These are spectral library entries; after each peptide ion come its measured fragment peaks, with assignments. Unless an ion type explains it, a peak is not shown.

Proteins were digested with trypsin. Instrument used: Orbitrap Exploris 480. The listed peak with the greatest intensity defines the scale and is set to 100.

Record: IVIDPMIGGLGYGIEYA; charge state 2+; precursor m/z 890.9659
> 136.076	100 immonium Y
> 143.118	12 internal-IG-CO
> 171.113	10 internal-IG
> 185.165	28 a2+
> 213.160	34 b2+
> 229.101	13 internal-PM
> 253.119	41 y2+
> 265.119	12 internal-EY-CO
> 275.103	16 internal-EY-H2O
> 278.114	5 internal-GYG
> 293.113	7 internal-EY
> 300.155	12 internal-GIE
> 342.184	18 internal-PMI
> 344.127	9 internal-DPM
> 364.152	9 y3-H2O+
> 441.272	19 b4+
> 457.211	16 internal-IDPM
> 538.324	6 b5+
> 569.312	9 internal-PMIGGL
> 669.363	33 b6+
> 782.446	20 b7+
> 896.491	26 b9+
> 1009.574	22 b10+
> 1066.606	13 b11+
> 1286.683	29 b13+
Reliability: very strong, 99%

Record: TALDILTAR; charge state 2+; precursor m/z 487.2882
> 145.097	50 a2+
> 157.133	4 internal-AL-CO
> 173.092	42 b2+
> 175.119	10 y1+
> 185.129	2 internal-AL
> 187.144	2 internal-LT-CO
> 197.128	3 internal-LT-H2O
> 201.123	9 internal-LD-CO
> 215.139	4 internal-LT
> 229.118	13 internal-LD
> 268.166	2 b3-H2O+
> 286.177	3 b3+
> 300.155	4 internal-ALD
> 330.178	3 y3-NH3+
> 342.203	5 internal-LDI
> 347.204	13 y3+
> 383.193	3 b4-H2O+
> 401.203	8 b4+
> 443.260	2 y4-NH3+
> 460.288	35 y4+
> 573.372	58 y5+
> 688.398	100 y6+
> 801.482	90 y7+
> 872.519	10 y8+
Reliability: very strong, 99%

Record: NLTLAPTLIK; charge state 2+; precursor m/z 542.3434
> 129.102	42 y1-H2O+
> 147.113	14 y1+
> 200.139	95 a2+
> 215.139	10 internal-LT
> 228.134	25 b2+
> 294.181	33 internal-PTL-H2O
> 311.172	13 b3-H2O+
> 312.192	15 internal-PTL
> 329.182	9 b3+
> 383.229	12 internal-TLAP
> 425.275	11 internal-PTLI
> 571.381	71 y5+
> 642.418	55 y6+
> 755.502	46 y7+
> 856.549	100 y8+
Reliability: very strong, 99%

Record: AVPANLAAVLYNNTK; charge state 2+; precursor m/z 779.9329
> 141.102	16 internal-PA-CO
> 143.118	18 a2+
> 169.097	23 internal-PA
> 171.113	6 b2+
> 283.140	59 internal-PAN
> 299.171	6 internal-ANL
> 362.203	9 y3+
> 396.224	28 internal-PANL
> 459.219	8 y4-NH3+
> 467.261	19 internal-PANLA
> 476.246	21 y4+
> 538.298	19 internal-PANLAA
> 620.340	7 b7-NH3+
> 622.282	5 y5-NH3+
> 637.368	10 b7+
> 639.309	38 y5+
> 735.366	6 y6-NH3+
> 752.393	53 y6+
> 851.461	42 y7+
> 905.473	6 y8-NH3+
> 922.498	80 y8+
> 976.513	9 y9-NH3+
> 993.536	100 y9+
> 1106.620	26 y10+
> 1203.639	7 y11-NH3+
> 1220.662	39 y11+
> 1291.700	22 y12+
> 1371.729	16 y13-NH3+
> 1388.754	36 y13+
Reliability: very strong, 99%

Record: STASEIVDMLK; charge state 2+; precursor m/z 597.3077
> 129.102	100 y1-H2O+
> 130.086	45 y1-NH3+
> 147.113	89 y1+
> 161.092	40 a2+
> 171.076	70 b2-H2O+
> 506.264	41 y4+
> 605.332	56 y5+
> 718.417	53 y6+
> 847.460	40 y7+
> 934.493	91 y8+
> 1005.528	86 y9+
Reliability: very strong, 99%